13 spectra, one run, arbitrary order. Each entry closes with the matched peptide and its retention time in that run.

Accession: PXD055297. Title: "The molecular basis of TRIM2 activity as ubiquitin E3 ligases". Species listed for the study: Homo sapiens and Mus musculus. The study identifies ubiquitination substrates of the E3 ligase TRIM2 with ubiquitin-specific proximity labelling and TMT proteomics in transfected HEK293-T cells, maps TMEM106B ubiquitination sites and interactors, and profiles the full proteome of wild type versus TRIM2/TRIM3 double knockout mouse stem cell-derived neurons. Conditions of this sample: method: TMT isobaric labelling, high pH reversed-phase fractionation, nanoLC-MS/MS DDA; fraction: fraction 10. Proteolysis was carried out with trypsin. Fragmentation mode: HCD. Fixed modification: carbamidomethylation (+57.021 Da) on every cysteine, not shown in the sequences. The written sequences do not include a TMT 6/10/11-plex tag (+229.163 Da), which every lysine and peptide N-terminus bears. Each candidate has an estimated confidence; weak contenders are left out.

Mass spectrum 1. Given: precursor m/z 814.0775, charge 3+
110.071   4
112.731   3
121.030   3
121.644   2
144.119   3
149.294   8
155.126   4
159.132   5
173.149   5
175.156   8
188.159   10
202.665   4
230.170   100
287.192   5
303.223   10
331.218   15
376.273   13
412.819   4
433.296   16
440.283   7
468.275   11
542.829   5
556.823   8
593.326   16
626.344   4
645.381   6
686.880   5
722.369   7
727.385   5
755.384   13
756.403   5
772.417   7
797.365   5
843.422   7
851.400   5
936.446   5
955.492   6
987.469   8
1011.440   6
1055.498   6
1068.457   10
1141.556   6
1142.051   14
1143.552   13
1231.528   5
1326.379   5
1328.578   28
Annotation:
| m/z | ion |
|---|---|
| 376.27 | y1 |
| 433.30 | y2 |
| 593.33 | y3 |
| 722.37 | y4 |
| 851.40 | y5 |
| 1011.44 | y6 |
| 1068.46 | y7 |
| 1231.53 | y8 |
| 1328.58 | y9 |
| 843.42 | y10++ |
| 936.45 | y12++ |
| 1055.50 | y14++ |
| 331.22 | b1 |
| 468.28 | b2 |
| 626.34 | b4 |
| 755.38 | b5 |
| 556.82 | b6++ |
| 686.88 | b8++ |
| 303.22 | a1 |
| 440.28 | a2 |
| 110.07 | immonium H |
| 230.17 | intact tag |
Best hit: THTGEKPYGCEECGK
Estimated probability: 98%
Eluted at 23.2 min

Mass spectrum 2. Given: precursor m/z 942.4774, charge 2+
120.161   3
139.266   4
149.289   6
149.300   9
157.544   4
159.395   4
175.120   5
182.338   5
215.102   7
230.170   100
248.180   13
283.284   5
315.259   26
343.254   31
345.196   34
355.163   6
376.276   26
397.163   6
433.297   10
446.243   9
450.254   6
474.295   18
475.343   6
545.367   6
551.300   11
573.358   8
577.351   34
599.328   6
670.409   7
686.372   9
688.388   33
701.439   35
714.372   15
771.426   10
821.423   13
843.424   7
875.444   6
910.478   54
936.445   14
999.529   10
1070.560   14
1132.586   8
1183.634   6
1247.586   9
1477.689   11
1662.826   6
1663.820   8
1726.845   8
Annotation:
| m/z | ion |
|---|---|
| 376.28 | y1 |
| 433.30 | y2 |
| 577.35 | y4 |
| 821.42 | y6 |
| 936.45 | y7 |
| 343.25 | b1 |
| 474.30 | b2 |
| 573.36 | b3 |
| 688.39 | b4 |
| 771.43 | b5-CH4SO |
| 315.26 | a1 |
| 545.37 | a3 |
| 910.48 | parent-CH4SO++ |
| 230.17 | intact tag |
Best hit: IMVDM[+15.9949]LDEDGSGK
Estimated probability: 99%
Eluted at 61.9 min

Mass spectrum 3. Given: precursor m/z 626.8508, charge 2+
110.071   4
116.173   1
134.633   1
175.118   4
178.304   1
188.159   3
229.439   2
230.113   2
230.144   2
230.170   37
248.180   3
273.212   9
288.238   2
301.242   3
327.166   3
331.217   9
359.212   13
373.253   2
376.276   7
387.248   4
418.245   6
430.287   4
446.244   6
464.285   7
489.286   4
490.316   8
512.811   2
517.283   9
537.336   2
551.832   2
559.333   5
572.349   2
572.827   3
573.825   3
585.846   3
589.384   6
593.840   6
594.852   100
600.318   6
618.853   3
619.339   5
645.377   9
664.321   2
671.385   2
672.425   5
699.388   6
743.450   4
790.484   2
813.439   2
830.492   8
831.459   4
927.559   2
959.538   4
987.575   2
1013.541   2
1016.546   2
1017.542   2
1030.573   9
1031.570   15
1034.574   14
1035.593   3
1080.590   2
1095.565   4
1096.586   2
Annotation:
| m/z | ion |
|---|---|
| 376.28 | y1 |
| 490.32 | y2 |
| 589.38 | y3 |
| 359.21 | b1 |
| 446.24 | b2 |
| 517.28 | b3 |
| 664.32 | b4 |
| 672.43 | y4-CH4SO |
| 830.49 | y6-CH4SO |
| 600.32 | b4-CH4SO |
| 699.39 | b5-CH4SO |
| 331.22 | a1 |
| 418.25 | a2 |
| 489.29 | a3 |
| 594.85 | parent-CH4SO++ |
| 230.17 | intact tag |
Best hit: ESAM[+15.9949]VNK
Estimated probability: 99%
Eluted at 21.6 min

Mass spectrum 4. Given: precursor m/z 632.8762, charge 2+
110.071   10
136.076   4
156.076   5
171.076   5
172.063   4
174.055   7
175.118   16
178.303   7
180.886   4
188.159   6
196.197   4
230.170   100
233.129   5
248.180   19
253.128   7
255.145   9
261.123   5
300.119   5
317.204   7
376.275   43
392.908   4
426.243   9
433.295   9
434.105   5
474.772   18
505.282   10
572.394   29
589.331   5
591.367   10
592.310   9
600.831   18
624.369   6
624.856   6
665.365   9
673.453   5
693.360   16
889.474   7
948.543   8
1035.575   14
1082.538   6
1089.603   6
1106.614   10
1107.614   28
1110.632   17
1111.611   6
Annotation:
| m/z | ion |
|---|---|
| 376.28 | y1 |
| 572.39 | y3 |
| 673.45 | y4 |
| 948.54 | y7 |
| 317.20 | b1 |
| 505.28 | b3 |
| 592.31 | b4 |
| 693.36 | b5 |
| 889.47 | b7 |
| 665.37 | a5 |
| 624.37 | parent-NH3++ |
| 230.17 | intact tag |
Best hit: STSSTPVK
Estimated probability: 95%
Eluted at 22.1 min

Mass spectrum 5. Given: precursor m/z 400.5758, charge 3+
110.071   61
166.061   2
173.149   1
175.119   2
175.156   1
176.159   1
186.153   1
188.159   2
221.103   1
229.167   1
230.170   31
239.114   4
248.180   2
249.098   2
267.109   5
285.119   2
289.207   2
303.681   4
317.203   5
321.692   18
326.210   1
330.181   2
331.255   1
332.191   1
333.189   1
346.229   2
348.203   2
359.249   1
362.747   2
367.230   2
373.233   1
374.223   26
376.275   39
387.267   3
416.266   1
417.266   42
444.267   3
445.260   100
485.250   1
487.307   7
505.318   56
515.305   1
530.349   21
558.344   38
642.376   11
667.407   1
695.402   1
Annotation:
| m/z | ion |
|---|---|
| 376.28 | y1 |
| 505.32 | y2 |
| 642.38 | y3 |
| 321.69 | y3++ |
| 317.20 | b1 |
| 374.22 | b2 |
| 445.26 | b3 |
| 558.34 | b4 |
| 695.40 | b5 |
| 348.20 | b5++ |
| 359.25 | y1-NH3 |
| 487.31 | y2-H2O |
| 289.21 | a1 |
| 346.23 | a2 |
| 417.27 | a3 |
| 530.35 | a4 |
| 667.41 | a5 |
| 239.11 | internal HE-CO |
| 249.10 | internal HE-H2O |
| 267.11 | internal HE |
| 110.07 | immonium H |
| 230.17 | intact tag |
Best hit: SGAIHEK
Estimated probability: 99%
Eluted at 19.0 min

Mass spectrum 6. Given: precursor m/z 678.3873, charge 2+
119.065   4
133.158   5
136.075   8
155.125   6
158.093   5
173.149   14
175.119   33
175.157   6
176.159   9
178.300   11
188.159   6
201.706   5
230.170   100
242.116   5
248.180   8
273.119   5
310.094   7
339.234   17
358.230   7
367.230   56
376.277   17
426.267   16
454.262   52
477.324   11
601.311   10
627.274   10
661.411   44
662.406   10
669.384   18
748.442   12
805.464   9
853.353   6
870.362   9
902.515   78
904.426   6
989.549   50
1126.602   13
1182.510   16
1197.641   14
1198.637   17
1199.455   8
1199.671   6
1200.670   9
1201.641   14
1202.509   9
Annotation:
| m/z | ion |
|---|---|
| 376.28 | y1 |
| 477.32 | y2 |
| 661.41 | y4 |
| 748.44 | y5 |
| 805.46 | y6 |
| 902.52 | y7 |
| 989.55 | y8 |
| 367.23 | b1 |
| 454.26 | b2 |
| 339.23 | a1 |
| 426.27 | a2 |
| 669.38 | parent-H2O++ |
| 242.12 | internal SPG |
| 230.17 | intact tag |
Best hit: HSPGSPSTK
Estimated probability: 99%
Eluted at 16.3 min

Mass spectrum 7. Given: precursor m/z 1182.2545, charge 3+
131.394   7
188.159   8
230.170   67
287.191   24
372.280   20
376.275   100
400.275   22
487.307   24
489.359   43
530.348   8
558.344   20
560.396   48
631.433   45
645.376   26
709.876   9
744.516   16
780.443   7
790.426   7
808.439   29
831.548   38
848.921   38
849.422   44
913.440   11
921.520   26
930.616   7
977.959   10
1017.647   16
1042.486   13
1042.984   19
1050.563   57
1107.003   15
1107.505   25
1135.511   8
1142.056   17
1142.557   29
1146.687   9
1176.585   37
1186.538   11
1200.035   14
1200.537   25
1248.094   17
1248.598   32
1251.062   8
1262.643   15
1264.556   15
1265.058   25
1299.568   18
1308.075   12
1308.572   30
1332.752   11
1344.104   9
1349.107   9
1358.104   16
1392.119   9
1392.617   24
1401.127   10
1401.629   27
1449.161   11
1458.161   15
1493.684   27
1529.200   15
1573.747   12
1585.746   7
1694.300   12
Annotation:
| m/z | ion |
|---|---|
| 376.28 | y1 |
| 489.36 | y2 |
| 560.40 | y3 |
| 631.43 | y4 |
| 744.52 | y5 |
| 831.55 | y6 |
| 930.62 | y7 |
| 1017.65 | y8 |
| 1146.69 | y9 |
| 1332.75 | y11 |
| 1142.06 | y18++ |
| 1248.09 | y20++ |
| 287.19 | b1 |
| 400.28 | b2 |
| 487.31 | b3 |
| 558.34 | b4 |
| 645.38 | b5 |
| 808.44 | b6 |
| 921.52 | b7 |
| 1050.56 | b8 |
| 1262.64 | b10 |
| 709.88 | b11++ |
| 848.92 | b13++ |
| 913.44 | b14++ |
| 977.96 | b15++ |
| 1042.49 | b16++ |
| 1107.00 | b17++ |
| 1135.51 | b18++ |
| 1200.04 | b19++ |
| 1264.56 | b20++ |
| 1308.08 | b21++ |
| 1401.13 | b23++ |
| 790.43 | b6-H2O |
| 1299.57 | b21-NH3++ |
| 1392.12 | b23-H2O++ |
| 1392.62 | b23-NH3++ |
| 1449.16 | b24-NH3++ |
| 372.28 | a2 |
| 530.35 | a4 |
| 780.44 | a6 |
| 1176.59 | parent-NH3+++ |
| 230.17 | intact tag |
| 849.42 | b13++ 13C |
| 1042.98 | b16++ 13C |
| 1107.51 | b17++ 13C |
| 1142.56 | y18++ 13C |
| 1200.54 | b19++ 13C |
| 1248.60 | y20++ 13C |
| 1265.06 | b20++ 13C |
| 1308.57 | b21++ 13C |
| 1401.63 | b23++ 13C |
Best hit: GLSASYLEPDRYDEEEEGEESVSLAAIK
Estimated probability: 99%
Eluted at 80.6 min

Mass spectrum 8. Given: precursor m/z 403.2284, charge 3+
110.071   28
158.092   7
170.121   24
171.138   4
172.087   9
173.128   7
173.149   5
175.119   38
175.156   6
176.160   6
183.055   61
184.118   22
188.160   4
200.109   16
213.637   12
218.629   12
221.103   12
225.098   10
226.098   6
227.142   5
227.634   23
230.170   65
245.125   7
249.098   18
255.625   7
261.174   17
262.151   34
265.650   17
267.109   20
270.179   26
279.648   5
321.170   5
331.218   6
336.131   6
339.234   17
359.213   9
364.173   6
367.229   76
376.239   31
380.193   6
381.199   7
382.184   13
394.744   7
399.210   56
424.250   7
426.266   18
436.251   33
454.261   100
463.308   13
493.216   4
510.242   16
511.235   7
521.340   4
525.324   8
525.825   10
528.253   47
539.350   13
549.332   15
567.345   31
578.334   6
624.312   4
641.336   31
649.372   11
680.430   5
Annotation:
| m/z | ion |
|---|---|
| 175.12 | y1 |
| 262.15 | y2 |
| 399.21 | y3 |
| 200.11 | y3++ |
| 528.25 | y4 |
| 641.34 | y5 |
| 321.17 | y5++ |
| 367.23 | b1 |
| 184.12 | b1++ |
| 454.26 | b2 |
| 227.63 | b2++ |
| 567.35 | b3 |
| 680.43 | b4 |
| 158.09 | y1-NH3 |
| 245.13 | y2-NH3 |
| 381.20 | y3-H2O |
| 382.18 | y3-NH3 |
| 510.24 | y4-H2O |
| 255.63 | y4-H2O++ |
| 624.31 | y5-NH3 |
| 436.25 | b2-H2O |
| 218.63 | b2-H2O++ |
| 549.33 | b3-H2O |
| 339.23 | a1 |
| 426.27 | a2 |
| 539.35 | a3 |
| 225.10 | internal HS |
| 249.10 | internal EH-H2O |
| 267.11 | internal EH |
| 380.19 | internal LEH |
| 110.07 | immonium H |
| 230.17 | intact tag |
Best hit: HSLLEHSR
Estimated probability: 99%
Eluted at 18.4 min

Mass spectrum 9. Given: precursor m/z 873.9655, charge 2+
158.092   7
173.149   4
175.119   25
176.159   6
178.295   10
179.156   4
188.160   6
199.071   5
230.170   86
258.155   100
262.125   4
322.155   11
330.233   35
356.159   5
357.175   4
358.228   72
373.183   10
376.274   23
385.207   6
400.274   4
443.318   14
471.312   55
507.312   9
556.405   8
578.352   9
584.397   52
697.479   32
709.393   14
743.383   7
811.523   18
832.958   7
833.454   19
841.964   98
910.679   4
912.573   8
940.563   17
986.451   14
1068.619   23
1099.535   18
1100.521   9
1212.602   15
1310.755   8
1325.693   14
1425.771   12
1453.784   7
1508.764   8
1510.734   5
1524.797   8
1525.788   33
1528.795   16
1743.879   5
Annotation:
| m/z | ion |
|---|---|
| 175.12 | y1 |
| 322.16 | y2 |
| 358.23 | b1 |
| 471.31 | b2 |
| 584.40 | b3 |
| 697.48 | b4 |
| 811.52 | b5 |
| 940.56 | b6 |
| 1068.62 | b7 |
| 1310.76 | b9 |
| 1425.77 | b10 |
| 158.09 | y1-NH3 |
| 258.16 | y2-CH4SO |
| 373.18 | y3-CH4SO |
| 986.45 | y8-CH4SO |
| 1099.54 | y9-CH4SO |
| 330.23 | a1 |
| 443.32 | a2 |
| 556.41 | a3 |
| 912.57 | a6 |
| 841.96 | parent-CH4SO++ |
| 357.18 | internal LNE |
| 230.17 | intact tag |
Best hit: QLILNEQLEDM[+15.9949]R
Estimated probability: 99%
Eluted at 58.7 min

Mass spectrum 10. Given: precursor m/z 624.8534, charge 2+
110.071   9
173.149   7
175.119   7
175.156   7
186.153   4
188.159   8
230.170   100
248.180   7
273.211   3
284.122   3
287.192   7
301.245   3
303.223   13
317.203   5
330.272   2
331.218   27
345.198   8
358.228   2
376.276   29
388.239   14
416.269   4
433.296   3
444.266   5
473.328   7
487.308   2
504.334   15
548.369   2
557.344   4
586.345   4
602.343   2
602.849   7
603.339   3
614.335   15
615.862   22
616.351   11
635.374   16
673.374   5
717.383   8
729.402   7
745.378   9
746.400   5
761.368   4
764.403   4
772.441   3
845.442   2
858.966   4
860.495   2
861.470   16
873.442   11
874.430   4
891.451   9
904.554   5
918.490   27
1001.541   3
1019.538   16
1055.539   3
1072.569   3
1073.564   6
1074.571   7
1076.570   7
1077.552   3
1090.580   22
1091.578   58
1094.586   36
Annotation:
| m/z | ion |
|---|---|
| 376.28 | y1 |
| 504.33 | y2 |
| 635.37 | y3 |
| 861.47 | y5 |
| 918.49 | y6 |
| 331.22 | b1 |
| 388.24 | b2 |
| 614.34 | b4 |
| 745.38 | b5 |
| 873.44 | b6 |
| 487.31 | y2-NH3 |
| 746.40 | y4-H2O |
| 303.22 | a1 |
| 717.38 | a5 |
| 845.44 | a6 |
| 284.12 | internal GPE |
| 230.17 | intact tag |
Best hit: TGPEMQK
Estimated probability: 98%
Eluted at 28.3 min

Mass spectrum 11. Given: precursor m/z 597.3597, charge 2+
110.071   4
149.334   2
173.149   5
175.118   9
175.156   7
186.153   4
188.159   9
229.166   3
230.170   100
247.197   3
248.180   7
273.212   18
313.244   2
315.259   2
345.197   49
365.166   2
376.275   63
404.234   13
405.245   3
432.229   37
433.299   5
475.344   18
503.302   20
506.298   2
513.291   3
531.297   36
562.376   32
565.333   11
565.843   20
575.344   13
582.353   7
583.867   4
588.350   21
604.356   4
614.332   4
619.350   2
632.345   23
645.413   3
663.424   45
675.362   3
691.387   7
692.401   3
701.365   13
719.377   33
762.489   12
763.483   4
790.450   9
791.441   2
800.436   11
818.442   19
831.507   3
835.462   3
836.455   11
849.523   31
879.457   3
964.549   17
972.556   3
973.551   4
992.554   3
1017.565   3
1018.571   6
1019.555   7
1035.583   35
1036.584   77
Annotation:
| m/z | ion |
|---|---|
| 376.28 | y1 |
| 475.34 | y2 |
| 562.38 | y3 |
| 663.42 | y4 |
| 762.49 | y5 |
| 849.52 | y6 |
| 345.20 | b1 |
| 432.23 | b2 |
| 531.30 | b3 |
| 632.35 | b4 |
| 719.38 | b5 |
| 818.44 | b6 |
| 645.41 | y4-H2O |
| 831.51 | y6-H2O |
| 513.29 | b3-H2O |
| 614.33 | b4-H2O |
| 701.37 | b5-H2O |
| 800.44 | b6-H2O |
| 404.23 | a2 |
| 503.30 | a3 |
| 790.45 | a6 |
| 588.35 | parent-H2O++ |
| 230.17 | intact tag |
Best hit: DSVTSVK
Estimated probability: 99%
Eluted at 30.8 min

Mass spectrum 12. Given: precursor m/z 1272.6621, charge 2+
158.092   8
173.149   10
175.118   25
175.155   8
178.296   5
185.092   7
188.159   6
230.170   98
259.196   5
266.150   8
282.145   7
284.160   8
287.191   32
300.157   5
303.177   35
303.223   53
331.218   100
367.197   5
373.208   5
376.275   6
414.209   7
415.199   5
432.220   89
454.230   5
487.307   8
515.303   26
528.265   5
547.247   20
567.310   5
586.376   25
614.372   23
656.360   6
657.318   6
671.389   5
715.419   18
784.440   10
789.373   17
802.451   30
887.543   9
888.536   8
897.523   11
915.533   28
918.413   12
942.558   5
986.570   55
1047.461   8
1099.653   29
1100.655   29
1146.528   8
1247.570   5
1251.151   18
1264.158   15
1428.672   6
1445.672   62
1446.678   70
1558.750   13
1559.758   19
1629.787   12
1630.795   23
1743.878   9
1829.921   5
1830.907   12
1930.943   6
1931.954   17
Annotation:
| m/z | ion |
|---|---|
| 175.12 | y1 |
| 303.18 | y3 |
| 432.22 | y4 |
| 547.25 | y5 |
| 789.37 | y7 |
| 918.41 | y8 |
| 1047.46 | y9 |
| 1146.53 | y10 |
| 1247.57 | y11 |
| 1445.67 | y13 |
| 1558.75 | y14 |
| 1629.79 | y15 |
| 1829.92 | y17 |
| 1930.94 | y18 |
| 331.22 | b1 |
| 515.30 | b3 |
| 614.37 | b4 |
| 715.42 | b5 |
| 802.45 | b6 |
| 915.53 | b7 |
| 986.57 | b8 |
| 1099.65 | b9 |
| 158.09 | y1-NH3 |
| 414.21 | y4-H2O |
| 784.44 | b6-H2O |
| 897.52 | b7-H2O |
| 303.22 | a1 |
| 487.31 | a3 |
| 586.38 | a4 |
| 887.54 | a7 |
| 1264.16 | parent-NH3++ |
| 185.09 | internal PS |
| 266.15 | internal PSV-H2O |
| 282.15 | internal PTT-H2O |
| 284.16 | internal PSV |
| 300.16 | internal PTT |
| 373.21 | internal TSLA |
| 528.27 | internal PTTVE |
| 230.17 | intact tag |
| 1100.66 | b9 13C |
| 1446.68 | y13 13C |
| 1559.76 | y14 13C |
Best hit: TPSVTSLALPTTVEELEDEGAR
Estimated probability: 99%
Eluted at 86.0 min

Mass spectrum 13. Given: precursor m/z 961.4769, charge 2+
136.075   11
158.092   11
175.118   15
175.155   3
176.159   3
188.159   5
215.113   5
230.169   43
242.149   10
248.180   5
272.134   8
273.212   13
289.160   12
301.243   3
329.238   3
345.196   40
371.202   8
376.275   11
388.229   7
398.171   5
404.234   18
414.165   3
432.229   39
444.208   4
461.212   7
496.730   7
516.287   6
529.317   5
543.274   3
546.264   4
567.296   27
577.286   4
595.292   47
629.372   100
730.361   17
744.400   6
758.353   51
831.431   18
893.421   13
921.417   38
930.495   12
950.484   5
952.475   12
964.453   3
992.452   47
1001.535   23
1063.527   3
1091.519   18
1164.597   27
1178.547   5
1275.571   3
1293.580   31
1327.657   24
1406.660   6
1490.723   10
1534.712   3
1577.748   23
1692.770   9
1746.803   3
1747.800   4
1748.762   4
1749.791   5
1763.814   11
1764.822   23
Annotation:
| m/z | ion |
|---|---|
| 175.12 | y1 |
| 289.16 | y3 |
| 388.23 | y4 |
| 516.29 | y5 |
| 629.37 | y6 |
| 744.40 | y7 |
| 831.43 | y8 |
| 930.50 | y9 |
| 1001.54 | y10 |
| 1164.60 | y11 |
| 1327.66 | y12 |
| 1490.72 | y13 |
| 1577.75 | y14 |
| 345.20 | b1 |
| 432.23 | b2 |
| 595.29 | b3 |
| 758.35 | b4 |
| 921.42 | b5 |
| 992.45 | b6 |
| 1091.52 | b7 |
| 1178.55 | b8 |
| 1293.58 | b9 |
| 1406.66 | b10 |
| 1534.71 | b11 |
| 158.09 | y1-NH3 |
| 215.11 | y2-NH3 |
| 272.13 | y3-NH3 |
| 371.20 | y4-NH3 |
| 577.29 | b3-H2O |
| 1275.57 | b9-H2O |
| 404.23 | a2 |
| 567.30 | a3 |
| 730.36 | a4 |
| 893.42 | a5 |
| 964.45 | a6 |
| 1063.53 | a7 |
| 952.48 | parent-H2O++ |
| 242.15 | internal LQ |
| 398.17 | internal YYA |
| 414.17 | internal SYY |
| 444.21 | internal SDLQ |
| 136.08 | immonium Y |
| 230.17 | intact tag |
Best hit: DSYYYAVSDLQVGGR
Estimated probability: 99%
Eluted at 65.7 min